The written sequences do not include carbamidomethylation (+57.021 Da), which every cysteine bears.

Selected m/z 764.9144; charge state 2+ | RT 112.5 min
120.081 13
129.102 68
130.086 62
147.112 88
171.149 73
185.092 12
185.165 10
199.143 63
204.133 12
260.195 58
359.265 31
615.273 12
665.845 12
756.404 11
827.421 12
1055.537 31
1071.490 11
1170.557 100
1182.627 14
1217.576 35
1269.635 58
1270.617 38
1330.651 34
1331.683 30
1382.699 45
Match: VVIEDDRIDDVLK (prob. 98%)
Chemical formula: C66H113N17O24
Error: -0.1 ppm
Intensity explained: 76%
Bonds covered: 6 of 12
Observed mass: 1527.814 Da
Annotation: b10 1170.557; y1 147.112; a2 171.149; y1-H2O 129.102; b2 199.143; y1-NH3 130.086; y2 260.195; b11 1269.635; b12 1382.699; y3 359.265; b9 1055.537; b7 827.421; y11++ 665.845; prec-NH3++ 756.404

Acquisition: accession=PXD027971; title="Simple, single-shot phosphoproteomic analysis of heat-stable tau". Organisms in this study: Macaca mulatta and Rattus norvegicus. The protein sample was treated with trypsin for digestion. For these measurements the instrument was Q Exactive.